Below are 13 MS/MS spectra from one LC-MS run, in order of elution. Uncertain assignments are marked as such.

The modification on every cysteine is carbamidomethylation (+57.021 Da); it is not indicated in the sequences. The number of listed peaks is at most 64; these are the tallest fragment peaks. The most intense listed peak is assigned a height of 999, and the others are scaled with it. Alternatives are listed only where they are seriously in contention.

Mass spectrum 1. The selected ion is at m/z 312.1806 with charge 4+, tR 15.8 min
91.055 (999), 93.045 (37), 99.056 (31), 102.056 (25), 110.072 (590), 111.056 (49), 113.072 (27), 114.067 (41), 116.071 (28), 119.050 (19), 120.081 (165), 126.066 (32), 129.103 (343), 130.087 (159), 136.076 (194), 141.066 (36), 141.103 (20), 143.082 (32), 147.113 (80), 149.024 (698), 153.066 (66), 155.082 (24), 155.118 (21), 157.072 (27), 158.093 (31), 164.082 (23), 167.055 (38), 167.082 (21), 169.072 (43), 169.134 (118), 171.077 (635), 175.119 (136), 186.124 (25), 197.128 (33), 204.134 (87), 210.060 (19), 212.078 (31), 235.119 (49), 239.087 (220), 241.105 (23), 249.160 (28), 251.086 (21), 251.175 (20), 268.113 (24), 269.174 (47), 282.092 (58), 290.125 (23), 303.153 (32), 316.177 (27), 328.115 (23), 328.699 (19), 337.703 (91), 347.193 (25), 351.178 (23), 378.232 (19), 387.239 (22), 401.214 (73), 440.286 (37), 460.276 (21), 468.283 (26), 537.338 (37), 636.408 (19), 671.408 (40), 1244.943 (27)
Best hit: no peptide assigned
Measured neutral mass: 1244.693 Da

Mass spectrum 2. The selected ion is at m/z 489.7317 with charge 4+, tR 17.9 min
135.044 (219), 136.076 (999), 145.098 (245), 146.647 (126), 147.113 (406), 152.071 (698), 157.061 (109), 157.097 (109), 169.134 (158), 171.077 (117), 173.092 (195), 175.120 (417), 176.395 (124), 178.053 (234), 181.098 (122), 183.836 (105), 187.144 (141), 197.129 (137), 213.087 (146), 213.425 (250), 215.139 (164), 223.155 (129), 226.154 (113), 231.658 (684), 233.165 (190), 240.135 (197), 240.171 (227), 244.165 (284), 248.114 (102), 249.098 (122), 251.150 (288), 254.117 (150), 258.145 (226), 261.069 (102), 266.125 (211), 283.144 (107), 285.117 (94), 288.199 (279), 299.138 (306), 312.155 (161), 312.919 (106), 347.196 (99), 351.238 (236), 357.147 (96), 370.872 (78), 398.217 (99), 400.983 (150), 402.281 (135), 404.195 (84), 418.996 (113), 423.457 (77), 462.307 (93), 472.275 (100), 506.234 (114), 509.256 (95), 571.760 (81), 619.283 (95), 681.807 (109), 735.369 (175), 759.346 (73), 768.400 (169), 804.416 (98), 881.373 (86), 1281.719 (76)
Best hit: no peptide assigned
Measured neutral mass: 1954.898 Da

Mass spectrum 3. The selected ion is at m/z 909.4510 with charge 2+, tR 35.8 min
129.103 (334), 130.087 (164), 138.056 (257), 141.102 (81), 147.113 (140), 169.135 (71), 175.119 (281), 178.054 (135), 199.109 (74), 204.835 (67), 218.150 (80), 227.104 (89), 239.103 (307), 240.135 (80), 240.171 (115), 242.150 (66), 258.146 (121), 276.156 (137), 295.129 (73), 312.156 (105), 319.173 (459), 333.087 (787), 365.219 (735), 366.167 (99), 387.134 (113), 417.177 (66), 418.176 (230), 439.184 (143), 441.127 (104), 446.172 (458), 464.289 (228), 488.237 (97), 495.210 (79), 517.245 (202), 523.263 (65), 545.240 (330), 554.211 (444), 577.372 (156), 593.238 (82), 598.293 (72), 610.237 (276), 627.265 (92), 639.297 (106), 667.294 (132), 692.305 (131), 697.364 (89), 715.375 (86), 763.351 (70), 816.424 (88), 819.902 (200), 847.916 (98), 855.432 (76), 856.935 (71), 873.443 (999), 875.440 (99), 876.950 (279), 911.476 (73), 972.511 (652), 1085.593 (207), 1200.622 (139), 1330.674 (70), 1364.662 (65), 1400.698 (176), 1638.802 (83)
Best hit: KQCANLETAIADAEQR (0.40)
Measured neutral mass: 1816.887 Da
Peaks accounted for: 175.12 = y1+ | 873.44 = y8+ | 1330.67 = y12+ | 488.24 = b4+ | 715.38 = b6+ | 1200.62 = b11+ | 855.43 = y8-H2O+ | 240.14 = b2-NH3+ | 697.36 = b6-H2O+

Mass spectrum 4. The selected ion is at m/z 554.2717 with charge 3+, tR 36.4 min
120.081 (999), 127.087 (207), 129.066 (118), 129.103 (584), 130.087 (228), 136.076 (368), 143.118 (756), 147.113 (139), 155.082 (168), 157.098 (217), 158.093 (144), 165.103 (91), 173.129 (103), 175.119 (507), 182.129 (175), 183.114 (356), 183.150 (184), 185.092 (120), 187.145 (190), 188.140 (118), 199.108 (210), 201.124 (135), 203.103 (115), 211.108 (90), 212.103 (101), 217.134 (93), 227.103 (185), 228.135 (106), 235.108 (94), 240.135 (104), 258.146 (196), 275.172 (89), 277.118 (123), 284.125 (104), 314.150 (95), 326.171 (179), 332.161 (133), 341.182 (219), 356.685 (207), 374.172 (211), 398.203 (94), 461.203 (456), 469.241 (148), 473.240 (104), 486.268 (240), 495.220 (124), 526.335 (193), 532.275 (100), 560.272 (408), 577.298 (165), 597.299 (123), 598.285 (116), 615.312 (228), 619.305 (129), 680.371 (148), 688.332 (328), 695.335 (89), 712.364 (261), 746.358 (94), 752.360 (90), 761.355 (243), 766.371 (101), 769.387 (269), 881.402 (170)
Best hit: ERYM[Oxidation]KELEQYQK (0.60)
Measured neutral mass: 1659.793 Da
Peaks accounted for: 147.11 = y1+ | 275.17 = y2+ | 695.34 = y5+ | 469.24 = y7++ | 688.33 = y10++ | 129.10 = y1-H2O+ | 130.09 = y1-NH3+ | 258.15 = y2-NH3+ | 211.11 = y3-NH3++ | 598.29 = y9-NH3++ | 136.08 = imm Y
Another precursor seems to contribute: QVDFSEVER, charge 2, m/z 554.77; its peaks: 175.12 = y1+ | 228.14 = b2+ | 532.28 = y4+ | 619.31 = y5+ | 766.37 = y6+ | 881.40 = y7+

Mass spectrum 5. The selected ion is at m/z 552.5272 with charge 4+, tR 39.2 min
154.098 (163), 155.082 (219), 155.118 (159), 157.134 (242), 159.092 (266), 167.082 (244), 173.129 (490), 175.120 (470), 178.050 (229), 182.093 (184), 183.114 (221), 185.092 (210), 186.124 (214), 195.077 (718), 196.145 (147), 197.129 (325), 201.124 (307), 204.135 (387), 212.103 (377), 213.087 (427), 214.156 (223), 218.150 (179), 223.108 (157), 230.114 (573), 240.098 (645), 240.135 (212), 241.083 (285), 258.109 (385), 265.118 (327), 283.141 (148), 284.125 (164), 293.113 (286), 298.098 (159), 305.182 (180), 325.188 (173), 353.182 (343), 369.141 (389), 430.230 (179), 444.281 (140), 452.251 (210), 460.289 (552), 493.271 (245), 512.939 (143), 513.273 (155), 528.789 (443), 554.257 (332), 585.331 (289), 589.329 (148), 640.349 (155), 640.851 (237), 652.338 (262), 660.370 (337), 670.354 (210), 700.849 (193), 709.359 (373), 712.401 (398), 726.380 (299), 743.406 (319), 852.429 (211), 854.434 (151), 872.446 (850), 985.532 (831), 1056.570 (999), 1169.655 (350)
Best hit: no reliable match
Measured neutral mass: 2206.080 Da

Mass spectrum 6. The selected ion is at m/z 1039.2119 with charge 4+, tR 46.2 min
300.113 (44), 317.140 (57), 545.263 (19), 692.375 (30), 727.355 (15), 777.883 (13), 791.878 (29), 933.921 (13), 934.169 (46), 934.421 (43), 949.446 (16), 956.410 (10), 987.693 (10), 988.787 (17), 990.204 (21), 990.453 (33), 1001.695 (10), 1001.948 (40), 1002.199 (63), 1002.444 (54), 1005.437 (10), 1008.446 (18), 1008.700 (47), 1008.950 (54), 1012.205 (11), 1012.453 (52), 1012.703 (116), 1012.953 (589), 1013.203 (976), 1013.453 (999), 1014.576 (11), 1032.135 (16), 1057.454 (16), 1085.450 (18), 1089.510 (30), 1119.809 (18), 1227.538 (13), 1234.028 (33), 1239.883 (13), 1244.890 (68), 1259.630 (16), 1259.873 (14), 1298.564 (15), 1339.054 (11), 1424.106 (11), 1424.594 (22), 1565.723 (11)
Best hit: none found
Measured neutral mass: 4152.818 Da

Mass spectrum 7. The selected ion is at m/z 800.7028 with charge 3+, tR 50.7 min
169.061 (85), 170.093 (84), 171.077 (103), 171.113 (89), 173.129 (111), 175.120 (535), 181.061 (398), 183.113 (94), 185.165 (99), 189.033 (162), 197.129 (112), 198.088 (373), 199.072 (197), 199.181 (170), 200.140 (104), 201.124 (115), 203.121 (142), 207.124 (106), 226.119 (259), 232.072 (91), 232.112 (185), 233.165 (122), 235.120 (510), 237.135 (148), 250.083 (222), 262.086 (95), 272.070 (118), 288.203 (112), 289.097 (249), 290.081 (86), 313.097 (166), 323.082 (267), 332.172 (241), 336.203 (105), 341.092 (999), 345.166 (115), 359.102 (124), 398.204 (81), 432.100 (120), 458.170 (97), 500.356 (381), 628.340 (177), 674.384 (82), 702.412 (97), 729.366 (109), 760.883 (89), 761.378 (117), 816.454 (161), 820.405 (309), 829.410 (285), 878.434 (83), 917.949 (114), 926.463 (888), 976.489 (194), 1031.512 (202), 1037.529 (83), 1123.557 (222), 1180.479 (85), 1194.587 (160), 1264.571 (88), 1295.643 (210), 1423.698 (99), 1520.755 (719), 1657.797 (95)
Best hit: no confident match
Measured neutral mass: 2399.087 Da

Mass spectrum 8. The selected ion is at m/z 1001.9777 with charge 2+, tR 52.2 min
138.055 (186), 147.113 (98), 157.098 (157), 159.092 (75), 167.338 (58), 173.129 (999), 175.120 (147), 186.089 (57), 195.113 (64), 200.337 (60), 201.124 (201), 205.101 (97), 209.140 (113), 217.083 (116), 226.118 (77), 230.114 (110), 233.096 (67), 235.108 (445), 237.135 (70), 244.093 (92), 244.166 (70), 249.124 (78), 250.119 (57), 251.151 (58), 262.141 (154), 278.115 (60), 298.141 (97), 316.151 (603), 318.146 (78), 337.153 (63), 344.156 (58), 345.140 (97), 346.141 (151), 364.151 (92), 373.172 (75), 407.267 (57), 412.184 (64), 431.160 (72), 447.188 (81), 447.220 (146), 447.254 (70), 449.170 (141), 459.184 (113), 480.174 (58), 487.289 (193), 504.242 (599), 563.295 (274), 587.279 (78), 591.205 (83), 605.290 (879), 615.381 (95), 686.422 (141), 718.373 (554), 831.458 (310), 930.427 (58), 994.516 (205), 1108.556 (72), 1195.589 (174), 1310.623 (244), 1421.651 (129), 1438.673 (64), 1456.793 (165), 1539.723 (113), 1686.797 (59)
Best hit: unidentified
Measured neutral mass: 2001.941 Da

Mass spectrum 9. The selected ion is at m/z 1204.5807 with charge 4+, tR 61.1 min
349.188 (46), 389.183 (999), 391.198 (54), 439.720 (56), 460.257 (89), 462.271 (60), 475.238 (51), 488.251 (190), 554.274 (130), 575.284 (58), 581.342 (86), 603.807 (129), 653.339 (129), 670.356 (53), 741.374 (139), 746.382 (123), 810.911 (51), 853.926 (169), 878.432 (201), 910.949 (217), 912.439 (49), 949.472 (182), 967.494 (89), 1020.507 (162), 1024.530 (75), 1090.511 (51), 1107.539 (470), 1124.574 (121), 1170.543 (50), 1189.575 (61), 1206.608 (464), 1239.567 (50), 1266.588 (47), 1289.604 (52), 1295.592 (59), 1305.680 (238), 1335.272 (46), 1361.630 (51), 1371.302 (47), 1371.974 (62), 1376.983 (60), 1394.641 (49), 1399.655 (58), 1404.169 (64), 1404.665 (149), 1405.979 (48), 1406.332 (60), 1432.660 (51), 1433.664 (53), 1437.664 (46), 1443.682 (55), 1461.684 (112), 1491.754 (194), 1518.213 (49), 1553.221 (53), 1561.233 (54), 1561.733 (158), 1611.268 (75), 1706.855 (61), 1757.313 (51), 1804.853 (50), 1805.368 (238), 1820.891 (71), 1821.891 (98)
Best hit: unidentified
Measured neutral mass: 4814.294 Da

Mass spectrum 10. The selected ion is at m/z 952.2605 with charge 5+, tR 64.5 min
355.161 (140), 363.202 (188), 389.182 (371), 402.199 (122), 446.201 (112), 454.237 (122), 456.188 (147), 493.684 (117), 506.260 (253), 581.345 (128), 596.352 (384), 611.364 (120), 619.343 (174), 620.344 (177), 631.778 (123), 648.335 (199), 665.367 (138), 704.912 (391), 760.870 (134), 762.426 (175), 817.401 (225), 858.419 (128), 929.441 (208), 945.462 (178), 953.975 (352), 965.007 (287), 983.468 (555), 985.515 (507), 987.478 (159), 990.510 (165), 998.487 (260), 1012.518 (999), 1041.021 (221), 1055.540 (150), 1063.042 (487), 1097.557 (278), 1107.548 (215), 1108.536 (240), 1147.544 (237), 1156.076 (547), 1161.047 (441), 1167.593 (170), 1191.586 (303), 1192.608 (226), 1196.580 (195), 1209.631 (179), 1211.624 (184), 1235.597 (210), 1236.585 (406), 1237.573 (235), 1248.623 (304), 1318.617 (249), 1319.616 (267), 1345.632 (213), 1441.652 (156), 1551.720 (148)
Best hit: unidentified
Measured neutral mass: 4756.266 Da

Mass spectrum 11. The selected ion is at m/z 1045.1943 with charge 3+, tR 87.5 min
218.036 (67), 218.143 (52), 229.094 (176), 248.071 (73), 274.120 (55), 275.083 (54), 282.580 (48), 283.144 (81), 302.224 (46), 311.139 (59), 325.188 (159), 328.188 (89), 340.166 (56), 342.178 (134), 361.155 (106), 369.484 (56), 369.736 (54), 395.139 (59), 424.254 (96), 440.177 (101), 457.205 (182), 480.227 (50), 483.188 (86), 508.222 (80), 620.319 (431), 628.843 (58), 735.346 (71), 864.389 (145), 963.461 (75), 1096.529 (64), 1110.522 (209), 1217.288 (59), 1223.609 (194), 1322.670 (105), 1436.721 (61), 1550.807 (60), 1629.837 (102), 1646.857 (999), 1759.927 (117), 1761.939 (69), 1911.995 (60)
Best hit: none found
Measured neutral mass: 3132.561 Da

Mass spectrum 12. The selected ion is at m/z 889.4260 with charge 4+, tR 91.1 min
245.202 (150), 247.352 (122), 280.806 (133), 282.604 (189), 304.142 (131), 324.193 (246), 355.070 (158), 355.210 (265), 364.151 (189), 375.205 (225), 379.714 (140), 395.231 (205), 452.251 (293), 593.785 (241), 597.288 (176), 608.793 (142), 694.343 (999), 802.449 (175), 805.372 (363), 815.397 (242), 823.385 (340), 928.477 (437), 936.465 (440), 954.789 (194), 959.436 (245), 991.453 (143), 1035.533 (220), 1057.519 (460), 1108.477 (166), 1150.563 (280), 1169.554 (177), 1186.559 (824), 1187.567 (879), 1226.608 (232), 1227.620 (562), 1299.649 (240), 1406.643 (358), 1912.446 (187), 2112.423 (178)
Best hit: unidentified
Measured neutral mass: 3553.675 Da

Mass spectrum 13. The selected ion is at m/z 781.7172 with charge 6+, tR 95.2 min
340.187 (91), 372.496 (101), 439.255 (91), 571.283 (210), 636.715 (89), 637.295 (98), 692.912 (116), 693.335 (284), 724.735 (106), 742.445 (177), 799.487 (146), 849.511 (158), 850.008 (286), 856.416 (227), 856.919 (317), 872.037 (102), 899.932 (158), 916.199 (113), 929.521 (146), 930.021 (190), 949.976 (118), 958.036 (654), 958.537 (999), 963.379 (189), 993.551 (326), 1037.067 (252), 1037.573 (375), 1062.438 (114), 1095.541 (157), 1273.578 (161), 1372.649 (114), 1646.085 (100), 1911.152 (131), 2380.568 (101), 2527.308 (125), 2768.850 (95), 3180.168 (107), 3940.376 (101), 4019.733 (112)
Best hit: no peptide assigned
Measured neutral mass: 4684.260 Da

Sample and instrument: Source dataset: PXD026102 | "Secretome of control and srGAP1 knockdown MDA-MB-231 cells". Sample from Homo sapiens. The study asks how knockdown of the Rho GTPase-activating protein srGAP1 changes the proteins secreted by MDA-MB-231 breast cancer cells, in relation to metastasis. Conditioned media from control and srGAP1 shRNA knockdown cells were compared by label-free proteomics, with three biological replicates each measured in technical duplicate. Experimental condition: strain: MDA-MB-231; material: conditioned medium (secretome); health: breast cancer; time: 48 h conditioning. The digestion used trypsin. The data come from Q Exactive HF.